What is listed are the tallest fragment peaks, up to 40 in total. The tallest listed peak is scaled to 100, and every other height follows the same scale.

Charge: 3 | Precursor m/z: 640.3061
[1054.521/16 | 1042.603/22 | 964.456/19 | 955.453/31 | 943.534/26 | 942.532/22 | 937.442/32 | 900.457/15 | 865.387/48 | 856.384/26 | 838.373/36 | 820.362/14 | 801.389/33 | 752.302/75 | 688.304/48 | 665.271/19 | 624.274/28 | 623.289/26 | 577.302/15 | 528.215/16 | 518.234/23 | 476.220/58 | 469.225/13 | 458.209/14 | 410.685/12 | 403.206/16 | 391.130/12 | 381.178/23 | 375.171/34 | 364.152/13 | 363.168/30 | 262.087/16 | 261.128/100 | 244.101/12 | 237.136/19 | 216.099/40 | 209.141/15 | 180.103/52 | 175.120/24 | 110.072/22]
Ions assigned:
* 175.120 = y1
* 403.206 = y3
* 518.234 = y4
* 665.271 = y5
* 752.302 = y6
* 865.387 = y7
* 964.456 = y8
* 216.099 = b2
* 856.384 = b8
* 955.453 = b9
* 1054.521 = b10
* 688.304 = y6-CH4SO
* 801.389 = y7-CH4SO
* 900.457 = y8-CH4SO
* 838.373 = b8-H2O
* 937.442 = b9-H2O
* 469.225 = b9-H2O++
* 110.072 = H immonium
Top hit: QSHISDTSVVLSM[+15.9949]DNNR - confident, 99%
Mods: oxidation on M13
Molecular formula: C76H127N25O31S
Bond coverage: 9 of 16
Source protein: Keratin, type II cytoskeletal 3 (KRT3, P12035)
Protein positions: 347-363
Protein's organism: Homo sapiens
Precursor neutral mass: 1917.896 Da

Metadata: Source species: Homo sapiens. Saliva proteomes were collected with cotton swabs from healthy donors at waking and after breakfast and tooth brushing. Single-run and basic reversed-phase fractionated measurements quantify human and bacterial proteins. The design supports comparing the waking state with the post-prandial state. The sample: material: saliva; clinical group: healthy. Fragmentation: HCD.